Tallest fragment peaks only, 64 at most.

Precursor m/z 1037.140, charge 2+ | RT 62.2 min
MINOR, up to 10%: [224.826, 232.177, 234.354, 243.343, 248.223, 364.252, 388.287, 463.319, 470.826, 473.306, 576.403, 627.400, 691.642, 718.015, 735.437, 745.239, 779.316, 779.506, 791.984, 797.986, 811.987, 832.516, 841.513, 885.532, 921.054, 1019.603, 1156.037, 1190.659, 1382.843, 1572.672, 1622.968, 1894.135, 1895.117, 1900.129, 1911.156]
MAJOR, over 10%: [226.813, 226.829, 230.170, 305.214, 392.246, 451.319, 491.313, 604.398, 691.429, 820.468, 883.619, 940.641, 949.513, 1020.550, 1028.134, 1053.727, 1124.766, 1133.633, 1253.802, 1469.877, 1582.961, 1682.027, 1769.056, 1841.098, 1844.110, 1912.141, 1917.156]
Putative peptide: [+304.2071]-SVLSEEALGK[+304.2071]K[+304.2071]
Match confidence: confident
Next best: -
Formula: C74[13C]21H164N16[15N]6O27 | Theoretical neutral mass: 2072.2663 Da | Explained intensity: 59% | Protein: OmpH protein (ompH, Q6MMX8) | Position in protein: 75-85 | Stretches of unproven order: none
Fragment matches:
- whole tag, 305.214
- a1, 364.252
- b1, 392.246
- y1, 451.319
- a2, 463.319
- b2-H2O, 473.306
- b2, 491.313
- a3, 576.403
- b3, 604.398
- y6^2, 627.400
- b4, 691.429
- y8^2, 735.437
- y9^2, 791.984
- b10^2, 811.987
- b5, 820.468
- y10-H2O^2, 832.516
- y10^2, 841.513
- y2, 883.619
- y3, 940.641
- b6, 949.513
- b7, 1020.550
- prec-H2O^2, 1028.134
- y4, 1053.727
- y5, 1124.766
- b8, 1133.633
- b9, 1190.659
- y6, 1253.802
- y7, 1382.843
- y8, 1469.877
- y9, 1582.961
- b10, 1622.968
- y10, 1682.027

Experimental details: Sample from Bdellovibrio bacteriovorus HD100. Sample details: strain: HD100 and K-12 MG1655; material: cell pellet; genotype: wild type; medium: Ca/HEPES buffer. The proteins had been digested by trypsin. MS instrument: Orbitrap Fusion Lumos.